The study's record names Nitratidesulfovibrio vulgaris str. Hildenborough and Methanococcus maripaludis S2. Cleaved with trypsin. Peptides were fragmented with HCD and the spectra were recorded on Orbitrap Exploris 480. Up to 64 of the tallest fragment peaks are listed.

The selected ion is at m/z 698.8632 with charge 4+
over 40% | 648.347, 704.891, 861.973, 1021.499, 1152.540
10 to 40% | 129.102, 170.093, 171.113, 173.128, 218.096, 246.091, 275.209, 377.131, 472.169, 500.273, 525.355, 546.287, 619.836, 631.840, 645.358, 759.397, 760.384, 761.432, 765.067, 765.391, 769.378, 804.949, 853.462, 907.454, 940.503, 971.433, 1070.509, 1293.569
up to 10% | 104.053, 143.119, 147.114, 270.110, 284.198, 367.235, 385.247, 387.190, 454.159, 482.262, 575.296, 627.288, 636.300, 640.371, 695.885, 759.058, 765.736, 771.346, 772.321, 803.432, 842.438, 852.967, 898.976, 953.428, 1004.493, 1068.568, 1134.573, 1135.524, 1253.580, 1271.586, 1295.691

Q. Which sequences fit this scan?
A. LGLTDPGDSDVNSILGGIQHYDHLKK
Conf.: 0.99

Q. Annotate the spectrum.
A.
147.114: y1
275.209: y2
525.355: y4
640.371: y5
803.432: y6
940.503: y7
1068.568: y8
619.836: y10++
1295.691: y11
648.347: y11++
704.891: y12++
761.432: y13++
804.949: y14++
861.973: y15++
765.067: y21+++
171.113: b2
284.198: b3
385.247: b4
500.273: b5
769.378: b8
971.433: b10
1070.509: b11
1271.586: b13
129.102: y1-H2O
695.885: y12-H2O++
852.967: y15-H2O++
853.462: y15-NH3++
367.235: b4-H2O
482.262: b5-H2O
953.428: b10-H2O
1253.580: b13-H2O
143.119: a2
270.110: int DPG
387.190: int GLTD
472.169: int PGDSD
Further peaks fit a co-eluting peptide: NMMNFDVEELR/2 at m/z 699.32, with b2 246.091, b3 377.131, y4 546.287, y5 645.358, y6 760.384, y7 907.454, y8 1021.499, y9 1152.540